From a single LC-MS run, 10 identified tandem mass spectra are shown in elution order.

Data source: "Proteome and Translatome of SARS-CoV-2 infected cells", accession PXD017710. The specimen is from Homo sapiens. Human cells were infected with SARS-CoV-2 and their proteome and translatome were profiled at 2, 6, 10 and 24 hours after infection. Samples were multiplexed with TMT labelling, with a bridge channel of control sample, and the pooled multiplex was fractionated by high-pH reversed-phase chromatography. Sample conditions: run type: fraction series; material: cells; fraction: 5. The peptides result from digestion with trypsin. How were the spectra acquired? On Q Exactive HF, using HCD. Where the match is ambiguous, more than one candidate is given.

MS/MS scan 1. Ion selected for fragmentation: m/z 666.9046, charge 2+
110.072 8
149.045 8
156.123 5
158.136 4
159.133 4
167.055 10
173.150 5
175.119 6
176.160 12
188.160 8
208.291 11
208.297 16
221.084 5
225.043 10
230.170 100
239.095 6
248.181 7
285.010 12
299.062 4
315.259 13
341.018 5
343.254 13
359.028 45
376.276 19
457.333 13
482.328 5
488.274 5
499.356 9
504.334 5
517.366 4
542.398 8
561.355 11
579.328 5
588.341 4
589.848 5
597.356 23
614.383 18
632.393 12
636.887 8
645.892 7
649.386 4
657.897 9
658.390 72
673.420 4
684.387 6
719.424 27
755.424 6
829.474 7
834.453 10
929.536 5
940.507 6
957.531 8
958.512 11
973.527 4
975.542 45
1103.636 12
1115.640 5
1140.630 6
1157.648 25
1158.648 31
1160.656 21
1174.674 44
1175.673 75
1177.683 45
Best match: [TMT6plex]-IRDSAGQK[TMT6plex]
Assignment confidence: 0.99
Lower-ranked matches: none
Chemical formula: C51[13C]8H103N15[15N]2O17
Mass error: +1.5 ppm
Cleavages seen: 7 of 7
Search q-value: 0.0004
Observed mass: 1331.795 Da
Peak identities: y_1 376.276, y_2 504.334, y_3 561.355, y_4 632.393, y_5 719.424, y_6 834.453, b_1 343.254, b_2 499.356, b_3 614.383, b_6 829.474, b_7 957.531, y_7-NH3 973.527, b_2-NH3 482.328, b_3-NH3 597.356, b_4-NH3 684.387, b_5-NH3 755.424, b_7-NH3 940.507, a_1 315.259, a_7 929.536, precursor-H2O++ 657.897, precursor-NH3++ 658.390, tag ion 230.170

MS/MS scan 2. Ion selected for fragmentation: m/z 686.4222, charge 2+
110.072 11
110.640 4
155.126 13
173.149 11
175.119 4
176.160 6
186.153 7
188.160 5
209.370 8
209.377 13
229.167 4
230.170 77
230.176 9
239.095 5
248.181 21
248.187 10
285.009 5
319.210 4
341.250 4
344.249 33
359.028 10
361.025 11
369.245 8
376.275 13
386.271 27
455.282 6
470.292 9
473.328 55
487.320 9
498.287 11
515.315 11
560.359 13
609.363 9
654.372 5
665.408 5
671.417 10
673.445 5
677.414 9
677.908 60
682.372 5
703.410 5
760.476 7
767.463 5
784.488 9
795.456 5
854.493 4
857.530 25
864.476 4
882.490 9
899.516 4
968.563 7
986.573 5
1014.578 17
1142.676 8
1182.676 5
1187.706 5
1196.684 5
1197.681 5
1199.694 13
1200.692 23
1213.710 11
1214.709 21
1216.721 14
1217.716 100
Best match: [TMT6plex]-REPSLSPK[TMT6plex]
Assignment confidence: 0.99
Lower-ranked matches: none
Chemical formula: C55[13C]8H108N14[15N]2O17
Mass error: +0.8 ppm
Cleavages seen: 7 of 7
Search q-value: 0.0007
Observed mass: 1370.830 Da
Peak identities: y_1 376.275, y_2 473.328, y_3 560.359, y_4 673.445, y_5 760.476, y_6 857.530, y_7 986.573, b_1 386.271, b_2 515.315, b_6 899.516, y_7-H2O 968.563, b_2-NH3 498.287, b_4-NH3 682.372, b_5-NH3 795.456, b_6-NH3 882.490, a_2 487.320, precursor-H2O++ 677.414, precursor-NH3++ 677.908, tag ion 230.170

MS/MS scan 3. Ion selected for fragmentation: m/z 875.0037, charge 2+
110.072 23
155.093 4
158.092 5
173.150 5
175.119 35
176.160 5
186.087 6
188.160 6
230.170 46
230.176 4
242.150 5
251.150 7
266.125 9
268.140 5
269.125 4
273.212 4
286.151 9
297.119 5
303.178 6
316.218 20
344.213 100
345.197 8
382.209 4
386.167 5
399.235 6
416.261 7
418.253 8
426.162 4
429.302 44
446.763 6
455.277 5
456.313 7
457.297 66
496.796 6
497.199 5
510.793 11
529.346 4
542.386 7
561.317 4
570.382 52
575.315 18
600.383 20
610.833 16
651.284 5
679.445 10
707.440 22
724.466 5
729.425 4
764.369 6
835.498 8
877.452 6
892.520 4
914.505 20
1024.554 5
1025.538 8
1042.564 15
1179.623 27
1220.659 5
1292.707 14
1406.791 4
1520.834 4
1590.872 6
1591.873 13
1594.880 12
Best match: [TMT6plex]-NILHQGQEAILQR
Assignment confidence: 0.99
Lower-ranked matches: none
Chemical formula: C73[13C]4H130N23[15N]O22
Mass error: +1.9 ppm
Cleavages seen: 12 of 12
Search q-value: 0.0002
Observed mass: 1747.993 Da
Peak identities: y_1 175.119, y_2 303.178, y_3 416.261, y_4 529.346, y_5 600.383, y_6 729.425, y_8 914.505, y_9 1042.564, y_10 1179.623, y_11 1292.707, b_1 344.213, b_2 457.297, b_3 570.382, b_4 707.440, b_5 835.498, b_6 892.520, b_6++ 446.763, b_7++ 510.793, b_8++ 575.315, b_9 1220.659, b_9++ 610.833, y_1-NH3 158.092, y_2-NH3 286.151, y_3-NH3 399.235, y_9-H2O 1024.554, y_9-NH3 1025.538, a_1 316.218, a_2 429.302, a_3 542.386, a_4 679.445, int. QG 186.087, int. LQ 242.150, int. LH 251.150, int. HQ 266.125, int. GQEA 386.167, Imm-H 110.072, tag ion 230.170

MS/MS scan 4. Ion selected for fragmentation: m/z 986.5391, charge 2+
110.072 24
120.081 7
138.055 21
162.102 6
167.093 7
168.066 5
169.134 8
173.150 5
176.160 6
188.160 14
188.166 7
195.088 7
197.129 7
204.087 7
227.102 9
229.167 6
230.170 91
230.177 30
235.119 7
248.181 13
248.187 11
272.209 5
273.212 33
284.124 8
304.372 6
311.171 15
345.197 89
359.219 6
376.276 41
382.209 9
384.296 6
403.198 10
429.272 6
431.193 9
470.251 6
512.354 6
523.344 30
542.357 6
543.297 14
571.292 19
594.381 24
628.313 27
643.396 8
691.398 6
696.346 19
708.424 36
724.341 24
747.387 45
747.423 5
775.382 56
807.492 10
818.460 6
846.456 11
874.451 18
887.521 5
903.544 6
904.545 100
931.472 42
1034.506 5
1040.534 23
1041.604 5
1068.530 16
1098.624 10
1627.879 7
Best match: [TMT6plex]-DPEGFVGHPVNAFK[TMT6plex]
Assignment confidence: 0.99
Lower-ranked matches: none
Chemical formula: C86[13C]8H140N20[15N]2O24
Mass error: +0.8 ppm
Cleavages seen: 12 of 13
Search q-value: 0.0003
Observed mass: 1971.064 Da
Peak identities: y_1 376.276, y_2 523.344, y_3 594.381, y_4 708.424, y_5 807.492, y_6 904.545, y_7 1041.604, y_8 1098.624, y_13 1627.879, b_1 345.197, b_3 571.292, b_4 628.313, b_5 775.382, b_6 874.451, b_7 931.472, b_8 1068.530, y_4-NH3 691.398, y_6-NH3 887.521, a_3 543.297, a_5 747.387, a_6 846.456, a_8 1040.534, int. GH-CO 167.093, int. PV-CO 169.134, int. GH 195.088, int. PV 197.129, int. PE 227.102, int. HP 235.119, int. PEG 284.124, int. PVN 311.171, int. PVNA 382.209, int. PEGF 431.193, Imm-H 110.072, Imm-F 120.081, tag ion 230.170

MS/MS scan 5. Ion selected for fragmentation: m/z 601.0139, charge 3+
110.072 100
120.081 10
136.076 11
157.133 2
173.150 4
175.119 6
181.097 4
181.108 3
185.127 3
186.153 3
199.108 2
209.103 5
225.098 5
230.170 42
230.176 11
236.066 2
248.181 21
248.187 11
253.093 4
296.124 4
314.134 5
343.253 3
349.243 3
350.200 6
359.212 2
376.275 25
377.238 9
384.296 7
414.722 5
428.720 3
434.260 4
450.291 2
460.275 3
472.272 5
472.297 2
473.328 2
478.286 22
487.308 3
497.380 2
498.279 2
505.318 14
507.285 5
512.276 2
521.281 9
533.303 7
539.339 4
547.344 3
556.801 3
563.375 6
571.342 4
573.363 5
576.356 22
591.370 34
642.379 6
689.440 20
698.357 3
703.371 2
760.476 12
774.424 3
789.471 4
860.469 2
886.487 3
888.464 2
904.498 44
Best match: [TMT6plex]-FTLPTDHALAEK[TMT6plex]
Assignment confidence: 0.99
Lower-ranked matches: none
Chemical formula: C77[13C]8H135N17[15N]2O23
Mass error: +0.6 ppm
Cleavages seen: 10 of 11
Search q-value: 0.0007
Observed mass: 1800.020 Da
Peak identities: y_1 376.275, y_2 505.318, y_3 576.356, y_4 689.440, y_5 760.476, b_1 377.238, b_2 478.286, b_3 591.370, b_5 789.471, b_6 904.498, b_7++ 521.281, b_8++ 556.801, y_2-H2O 487.308, b_2-H2O 460.275, b_3-H2O 573.363, b_6-H2O 886.487, b_7-H2O++ 512.276, a_1 349.243, a_2 450.291, a_3 563.375, int. AL-CO 157.133, int. PT-H2O 181.097, int. HA-CO 181.108, int. AL 185.127, int. PT 199.108, int. HA 209.103, int. DH-CO 225.098, int. DH 253.093, int. PTD-H2O 296.124, int. PTD 314.134, Imm-H 110.072, Imm-F 120.081, tag ion 230.170

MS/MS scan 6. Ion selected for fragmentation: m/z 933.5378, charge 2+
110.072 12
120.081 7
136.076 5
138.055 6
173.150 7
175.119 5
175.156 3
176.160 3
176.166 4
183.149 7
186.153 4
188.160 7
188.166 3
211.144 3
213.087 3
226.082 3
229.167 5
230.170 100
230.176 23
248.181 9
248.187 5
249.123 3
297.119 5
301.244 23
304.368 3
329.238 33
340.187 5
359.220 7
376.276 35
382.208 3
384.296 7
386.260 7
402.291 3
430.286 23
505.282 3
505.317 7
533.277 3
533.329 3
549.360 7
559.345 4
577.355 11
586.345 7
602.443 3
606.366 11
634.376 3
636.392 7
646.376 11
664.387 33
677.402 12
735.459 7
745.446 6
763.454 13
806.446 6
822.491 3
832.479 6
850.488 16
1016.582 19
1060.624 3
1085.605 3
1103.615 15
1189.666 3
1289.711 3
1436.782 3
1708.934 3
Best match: [TMT6plex]-VTFSVSPIEATEK[TMT6plex]
Assignment confidence: 0.99
Lower-ranked matches: none
Chemical formula: C79[13C]8H142N16[15N]2O26
Mass error: +3.1 ppm
Cleavages seen: 11 of 12
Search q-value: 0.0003
Observed mass: 1865.061 Da
Peak identities: y_1 376.276, y_2 505.317, y_3 606.366, y_4 677.402, y_5 806.446, y_7 1016.582, y_8 1103.615, y_10 1289.711, y_11 1436.782, b_1 329.238, b_2 430.286, b_3 577.355, b_4 664.387, b_5 763.454, b_6 850.488, b_8 1060.624, b_9 1189.666, y_8-H2O 1085.605, b_3-H2O 559.345, b_4-H2O 646.376, b_5-H2O 745.446, b_6-H2O 832.479, a_1 301.244, a_2 402.291, a_3 549.360, a_4 636.392, a_5 735.459, a_6 822.491, int. PI-CO 183.149, int. PI 211.144, int. TF 249.123, int. PIE 340.187, Imm-F 120.081, tag ion 230.170

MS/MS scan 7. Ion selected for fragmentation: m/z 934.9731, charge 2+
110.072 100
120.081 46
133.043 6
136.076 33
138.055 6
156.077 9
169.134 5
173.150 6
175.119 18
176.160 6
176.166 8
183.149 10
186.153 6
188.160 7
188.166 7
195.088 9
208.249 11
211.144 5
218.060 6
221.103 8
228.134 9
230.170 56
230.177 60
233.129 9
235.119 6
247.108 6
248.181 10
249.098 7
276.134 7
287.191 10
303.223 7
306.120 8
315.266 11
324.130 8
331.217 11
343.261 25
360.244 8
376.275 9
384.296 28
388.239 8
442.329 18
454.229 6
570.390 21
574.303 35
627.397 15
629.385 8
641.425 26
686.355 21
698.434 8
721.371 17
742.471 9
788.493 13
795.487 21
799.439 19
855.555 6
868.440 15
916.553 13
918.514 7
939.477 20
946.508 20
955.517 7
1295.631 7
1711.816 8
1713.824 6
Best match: [TMT6plex]-GTADFFAVQYYTTR
Assignment confidence: 0.99
Lower-ranked matches: none
Chemical formula: C84[13C]4H126N19[15N]O25
Mass error: +0.5 ppm
Cleavages seen: 7 of 13
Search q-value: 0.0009
Observed mass: 1867.932 Da
Peak identities: y_1 175.119, y_10 1295.631, b_1 287.191, b_2 388.239, b_4 574.303, b_5 721.371, b_6 868.440, b_7 939.477, a_2 360.244, Imm-F 120.081, Imm-Y 136.076, tag ion 230.170

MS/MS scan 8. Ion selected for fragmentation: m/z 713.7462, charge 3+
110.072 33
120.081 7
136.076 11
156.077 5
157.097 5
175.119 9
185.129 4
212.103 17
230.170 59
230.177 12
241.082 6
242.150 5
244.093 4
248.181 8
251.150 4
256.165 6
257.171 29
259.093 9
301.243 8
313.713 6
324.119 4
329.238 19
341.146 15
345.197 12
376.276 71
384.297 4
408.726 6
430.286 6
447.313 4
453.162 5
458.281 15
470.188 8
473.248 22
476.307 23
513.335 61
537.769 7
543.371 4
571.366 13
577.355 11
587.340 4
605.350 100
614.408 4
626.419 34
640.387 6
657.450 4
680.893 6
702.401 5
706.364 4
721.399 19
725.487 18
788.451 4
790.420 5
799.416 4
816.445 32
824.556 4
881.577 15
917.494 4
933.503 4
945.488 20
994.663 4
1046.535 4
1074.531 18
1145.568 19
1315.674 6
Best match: [TMT6plex]-VFEPNEEALGVVLHK[TMT6plex]
Assignment confidence: 0.99
Lower-ranked matches: none
Chemical formula: C93[13C]8H161N21[15N]2O27
Mass error: +1.2 ppm
Cleavages seen: 14 of 14
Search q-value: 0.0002
Observed mass: 2138.217 Da
Peak identities: y_1 376.276, y_2 513.335, y_2++ 257.171, y_3 626.419, y_3++ 313.713, y_4 725.487, y_5 824.556, y_6 881.577, y_7 994.663, b_1 329.238, b_2 476.307, b_3 605.350, b_4 702.401, b_5 816.445, b_6 945.488, b_7 1074.531, b_8 1145.568, b_10 1315.674, b_3-H2O 587.340, b_5-NH3 799.416, a_1 301.243, a_3 577.355, a_5 788.451, a_6 917.494, a_7 1046.535, int. GV 157.097, int. AL 185.129, int. PN 212.103, int. EE-H2O 241.082, int. ALG 242.150, int. NE 244.093, int. LH 251.150, int. GVV 256.165, int. EE 259.093, int. EPN 341.146, int. EPNE 470.188, Imm-H 110.072, Imm-F 120.081, tag ion 230.170

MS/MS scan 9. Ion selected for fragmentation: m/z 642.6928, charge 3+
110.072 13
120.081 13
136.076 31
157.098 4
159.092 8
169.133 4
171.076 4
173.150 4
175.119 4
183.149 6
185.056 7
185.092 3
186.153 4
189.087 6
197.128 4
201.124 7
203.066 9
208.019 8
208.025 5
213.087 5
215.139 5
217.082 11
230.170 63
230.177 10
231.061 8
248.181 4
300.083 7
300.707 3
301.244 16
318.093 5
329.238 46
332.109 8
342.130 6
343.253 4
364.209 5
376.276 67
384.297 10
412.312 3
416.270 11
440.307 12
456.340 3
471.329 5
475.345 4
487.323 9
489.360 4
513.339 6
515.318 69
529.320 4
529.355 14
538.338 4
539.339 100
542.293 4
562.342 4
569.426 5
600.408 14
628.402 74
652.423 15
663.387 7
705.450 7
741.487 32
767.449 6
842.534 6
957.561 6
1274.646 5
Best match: [TMT6plex]-VWILTDDSDIYK[TMT6plex]
Assignment confidence: 0.99
Lower-ranked matches: none
Chemical formula: C84[13C]8H142N16[15N]2O26
Mass error: +0.7 ppm
Cleavages seen: 10 of 11
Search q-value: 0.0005
Observed mass: 1925.057 Da
Peak identities: y_1 376.276, y_2 539.339, y_3 652.423, y_4 767.449, b_1 329.238, b_2 515.318, b_3 628.402, b_4 741.487, b_5 842.534, b_6 957.561, b_9 1274.646, a_1 301.244, a_2 487.323, a_3 600.408, int. DS-H2O 185.056, int. TD-CO 189.087, int. LT-H2O 197.128, int. DS 203.066, int. LT 215.139, int. TD 217.082, int. DD 231.061, int. DDS-H2O 300.083, int. DDS 318.093, int. TDD 332.109, Imm-Y 136.076, Imm-W 159.092, tag ion 230.170

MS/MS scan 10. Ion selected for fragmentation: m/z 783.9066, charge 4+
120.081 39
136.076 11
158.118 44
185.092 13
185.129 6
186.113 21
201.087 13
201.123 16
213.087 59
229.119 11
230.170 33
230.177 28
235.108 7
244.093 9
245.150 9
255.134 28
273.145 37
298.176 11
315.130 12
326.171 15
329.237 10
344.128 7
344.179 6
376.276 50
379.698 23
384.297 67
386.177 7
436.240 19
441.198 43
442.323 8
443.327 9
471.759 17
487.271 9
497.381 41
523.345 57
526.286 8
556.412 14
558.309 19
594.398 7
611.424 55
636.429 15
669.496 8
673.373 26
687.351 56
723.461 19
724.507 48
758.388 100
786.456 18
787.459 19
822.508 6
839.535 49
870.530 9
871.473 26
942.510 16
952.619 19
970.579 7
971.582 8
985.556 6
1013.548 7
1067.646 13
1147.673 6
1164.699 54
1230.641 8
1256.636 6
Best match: [TMT6plex]-EGAAEALAAGADIAEFSVGGMDFSLFK[TMT6plex]
Assignment confidence: 0.99
Lower-ranked matches: none
Chemical formula: C135[13C]8H220N30[15N]2O44S
Mass error: +2.6 ppm
Cleavages seen: 15 of 26
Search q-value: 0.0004
Observed mass: 3131.597 Da
Peak identities: y_1 376.276, y_2 523.345, y_3 636.429, y_4 723.461, y_5 870.530, y_6 985.556, y_9 1230.641, b_3 487.271, b_4 558.309, b_5 687.351, b_6 758.388, b_7 871.473, b_8 942.510, b_9 1013.548, b_12 1256.636, int. GAD 244.093, int. AGAD 315.130, Imm-F 120.081, tag ion 230.170